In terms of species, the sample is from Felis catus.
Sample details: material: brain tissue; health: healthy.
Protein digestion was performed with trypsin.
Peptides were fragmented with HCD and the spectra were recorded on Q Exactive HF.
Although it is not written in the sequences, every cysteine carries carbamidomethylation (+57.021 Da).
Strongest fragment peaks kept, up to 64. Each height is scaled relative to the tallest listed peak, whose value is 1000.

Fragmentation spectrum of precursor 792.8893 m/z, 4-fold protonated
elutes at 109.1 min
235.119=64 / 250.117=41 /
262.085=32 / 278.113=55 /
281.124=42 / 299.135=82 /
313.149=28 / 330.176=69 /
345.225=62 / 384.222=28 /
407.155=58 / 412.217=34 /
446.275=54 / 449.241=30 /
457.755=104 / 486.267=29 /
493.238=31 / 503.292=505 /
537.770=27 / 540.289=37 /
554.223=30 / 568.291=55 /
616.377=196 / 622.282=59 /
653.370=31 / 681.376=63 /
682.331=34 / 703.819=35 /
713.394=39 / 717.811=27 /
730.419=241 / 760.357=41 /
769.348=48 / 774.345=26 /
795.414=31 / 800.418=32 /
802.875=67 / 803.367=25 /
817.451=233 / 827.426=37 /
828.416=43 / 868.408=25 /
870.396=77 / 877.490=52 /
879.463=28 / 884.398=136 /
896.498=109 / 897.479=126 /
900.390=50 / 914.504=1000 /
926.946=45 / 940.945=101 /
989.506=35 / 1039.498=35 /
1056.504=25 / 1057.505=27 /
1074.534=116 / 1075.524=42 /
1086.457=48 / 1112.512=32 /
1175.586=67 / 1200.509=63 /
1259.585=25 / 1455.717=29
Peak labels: y3 at 345.225, y4 at 446.275, y5 at 503.292, y6 at 616.377, y7 at 730.419, y8 at 817.451, y9 at 914.504, y9++ at 457.755, y10 at 1074.534, y10++ at 537.770, y11 at 1175.586, b3 at 330.176, b4 at 493.238, b5 at 622.282, b6 at 769.348, b7 at 900.390, b8 at 1086.457, b9 at 1200.509, b11++ at 717.811, b13++ at 802.875, b14++ at 884.398, b15++ at 940.945, y5-NH3 at 486.267, y7-NH3 at 713.394, y8-NH3 at 800.418, y9-H2O at 896.498, y9-NH3 at 897.479, y9-NH3++ at 449.241, y10-NH3 at 1057.505, b3-NH3 at 313.149, b17-NH3++ at 1039.498, int PH at 235.119, int NY-CO at 250.117, int TC at 262.085, int NY at 278.113, int PSN-H2O at 281.124, int PSN at 299.135, int NYE at 407.155, int PSNL at 412.217, int NYEF at 554.223, int PHLGY at 568.291
Leading candidate: SKNYEFMWNPHLGYILTCPSNLGTGLR, 99%
Modifications: only the fixed ones; Calculated mass: 3167.5321 Da; Bond coverage: 20 of 26; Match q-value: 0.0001; Taxon: Felis catus